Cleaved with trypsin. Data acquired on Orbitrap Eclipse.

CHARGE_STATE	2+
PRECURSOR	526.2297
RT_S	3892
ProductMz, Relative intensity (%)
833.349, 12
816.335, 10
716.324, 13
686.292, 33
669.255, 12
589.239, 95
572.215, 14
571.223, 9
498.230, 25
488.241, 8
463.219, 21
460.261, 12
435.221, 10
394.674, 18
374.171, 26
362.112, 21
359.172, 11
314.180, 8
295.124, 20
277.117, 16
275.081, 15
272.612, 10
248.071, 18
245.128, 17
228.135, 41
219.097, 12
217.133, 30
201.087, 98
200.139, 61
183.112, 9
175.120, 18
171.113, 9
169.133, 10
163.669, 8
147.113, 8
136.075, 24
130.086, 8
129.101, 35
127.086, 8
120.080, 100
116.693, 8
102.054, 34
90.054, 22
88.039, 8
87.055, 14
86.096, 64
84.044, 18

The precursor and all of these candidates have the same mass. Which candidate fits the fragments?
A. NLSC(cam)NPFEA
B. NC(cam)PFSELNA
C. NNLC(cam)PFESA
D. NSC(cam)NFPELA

A = NLSC(cam)NPFEA. Matched ions (b and y): 7 for A, 2 for B, 1 for C and 2 for D.

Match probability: 99%
Assignments: {"imm(E-H2O)": 84.044, "imm(L/I)": 86.096, "a1": 87.055, "y1": 90.054, "imm(E)": 102.054, "imm(F)": 120.080, "a2": 200.139, "y2-H2O": 201.087, "internal-PF-CO": 217.133, "y2": 219.097, "b2": 228.135, "internal-PF": 245.128, "internal-SC(cam)": 248.071, "internal-C(cam)N": 275.081, "internal-FE": 277.117, "internal-NPF": 359.172, "internal-SC(cam)N": 362.112, "internal-PFE": 374.171, "y4": 463.219, "b5-H2O": 571.223, "b5-NH3": 572.215, "b5": 589.239, "b6": 686.292, "b7-NH3": 816.335, "b7": 833.349}